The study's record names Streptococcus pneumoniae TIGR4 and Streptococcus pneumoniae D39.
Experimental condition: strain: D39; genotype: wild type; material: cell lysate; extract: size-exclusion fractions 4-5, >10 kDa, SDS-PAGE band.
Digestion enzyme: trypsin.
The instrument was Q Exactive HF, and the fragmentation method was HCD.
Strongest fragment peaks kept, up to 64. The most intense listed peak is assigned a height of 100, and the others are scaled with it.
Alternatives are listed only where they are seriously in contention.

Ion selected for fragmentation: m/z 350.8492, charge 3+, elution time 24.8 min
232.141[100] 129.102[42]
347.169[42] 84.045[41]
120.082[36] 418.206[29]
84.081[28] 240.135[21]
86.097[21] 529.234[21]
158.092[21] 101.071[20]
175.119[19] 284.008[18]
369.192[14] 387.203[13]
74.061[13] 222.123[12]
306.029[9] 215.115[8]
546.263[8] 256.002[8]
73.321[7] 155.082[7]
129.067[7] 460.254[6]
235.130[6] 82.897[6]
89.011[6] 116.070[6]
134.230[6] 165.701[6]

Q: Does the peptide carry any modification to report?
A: No, none.

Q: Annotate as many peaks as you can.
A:
y1 +R: 175.119
y2 +G: 232.141
y3 +D: 347.169
y4 +A: 418.206
y5 +Q: 546.263
y1-NH3: 158.092
y2-NH3: 215.115
y5-NH3: 529.234
b2-NH3: 240.135
b3-NH3: 387.203
a1: 101.071
imm T: 74.061
imm Q-NH3: 84.045
imm K-NH3: 84.081
imm F: 120.082

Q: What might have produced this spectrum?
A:
- QKFTQADGR (prob. 99%)

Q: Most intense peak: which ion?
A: m/z 232.141, ion y2, the last 2 residues (GR), charge 1+.

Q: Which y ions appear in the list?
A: y1, y2, y3, y4 and y5.